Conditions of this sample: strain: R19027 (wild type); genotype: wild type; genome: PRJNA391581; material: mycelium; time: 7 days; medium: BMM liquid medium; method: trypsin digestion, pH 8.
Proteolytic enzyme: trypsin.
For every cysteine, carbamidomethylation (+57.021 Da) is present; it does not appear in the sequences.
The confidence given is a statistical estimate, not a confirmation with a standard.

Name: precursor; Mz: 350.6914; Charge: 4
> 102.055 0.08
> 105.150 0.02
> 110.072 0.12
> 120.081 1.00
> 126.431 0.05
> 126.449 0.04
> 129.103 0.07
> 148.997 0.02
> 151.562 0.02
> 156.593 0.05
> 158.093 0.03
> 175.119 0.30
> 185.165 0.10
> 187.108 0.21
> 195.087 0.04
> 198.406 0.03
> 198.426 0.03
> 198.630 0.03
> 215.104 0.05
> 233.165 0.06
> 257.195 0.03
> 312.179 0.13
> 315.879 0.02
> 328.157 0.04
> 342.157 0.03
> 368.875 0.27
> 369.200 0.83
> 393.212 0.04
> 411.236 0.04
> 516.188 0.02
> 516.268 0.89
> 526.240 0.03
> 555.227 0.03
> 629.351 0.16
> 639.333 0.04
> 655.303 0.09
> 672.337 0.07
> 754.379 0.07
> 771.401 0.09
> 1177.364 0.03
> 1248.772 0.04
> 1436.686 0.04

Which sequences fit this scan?
1. KKGNEDVLFGHR (99%)

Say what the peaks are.
Imm-E = 102.055; Imm-H = 110.072; Imm-F = 120.081; b_2++ = 129.103; y_2++ = 156.593; y_1-NH3 = 158.093; y_1 = 175.119; DV-CO internal = 187.108; GH internal = 195.087; DV internal = 215.104; b_2 = 257.195; y_2 = 312.179; b_6-NH3++ = 328.157; FGH internal = 342.157; y_3 = 369.200; b_4-NH3 = 411.236; y_4 = 516.268; y_5 = 629.351; b_6-NH3 = 655.303; b_6 = 672.337; b_7-NH3 = 754.379; b_7 = 771.401

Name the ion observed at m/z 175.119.
The signal at m/z 175.119 is annotated y_1: the last residue (R), charge 1+.

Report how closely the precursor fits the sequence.
The calculated m/z equals 350.6915; accordingly, the error equals -0.2 ppm.

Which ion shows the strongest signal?
mz=120.081; ion=Imm-F; description=the immonium ion of phenylalanine